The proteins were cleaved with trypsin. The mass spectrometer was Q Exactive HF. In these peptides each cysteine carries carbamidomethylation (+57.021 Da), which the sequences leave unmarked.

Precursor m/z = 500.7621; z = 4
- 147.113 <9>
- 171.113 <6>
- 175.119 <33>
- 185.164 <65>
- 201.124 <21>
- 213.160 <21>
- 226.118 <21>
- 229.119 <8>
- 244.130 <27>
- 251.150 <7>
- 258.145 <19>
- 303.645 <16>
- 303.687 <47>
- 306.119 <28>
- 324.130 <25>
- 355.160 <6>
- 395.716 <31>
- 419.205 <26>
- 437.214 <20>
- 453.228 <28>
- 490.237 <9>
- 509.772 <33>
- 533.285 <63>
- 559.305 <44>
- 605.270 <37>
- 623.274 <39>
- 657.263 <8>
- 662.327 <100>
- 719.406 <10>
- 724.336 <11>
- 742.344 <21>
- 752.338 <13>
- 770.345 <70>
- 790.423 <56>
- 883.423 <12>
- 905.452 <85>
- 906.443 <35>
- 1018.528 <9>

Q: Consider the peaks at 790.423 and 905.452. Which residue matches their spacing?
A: The gap comes to 115.029. The residue that fits is aspartate (D), residue mass 115.027.

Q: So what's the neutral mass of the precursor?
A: The m/z less the proton mass (1.00728), all multiplied by 4, is 1999.019 Da.

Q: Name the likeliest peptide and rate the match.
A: {"EGHLADFIVLDKEMNLR": "secure, 99%"}

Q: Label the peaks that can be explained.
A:
- 175.119: y1+
- 185.164: internal IV-CO
- 201.124: internal LD-CO
- 213.160: internal IV
- 229.119: internal LD
- 244.130: internal DK
- 251.150: internal HL
- 258.145: internal KE
- 306.119: b3-H2O+
- 324.130: b3+
- 395.716: y6++
- 419.205: b4-H2O+
- 437.214: b4+
- 453.228: y7++
- 490.237: b5-H2O+
- 509.772: y8++
- 533.285: y4+
- 559.305: y9++
- 605.270: b6-H2O+
- 623.274: b6+
- 662.327: y5+
- 752.338: b7-H2O+
- 770.345: b7+
- 790.423: y6+
- 883.423: b8+
- 905.452: y7+
- 1018.528: y8+

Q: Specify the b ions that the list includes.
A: b3, b4, b6, b7 and b8.

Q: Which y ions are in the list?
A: y1, y4, y5, y6, y7, y8 and y9.

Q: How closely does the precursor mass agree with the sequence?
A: We calculate m/z 500.7622, so the error is -0.2 ppm.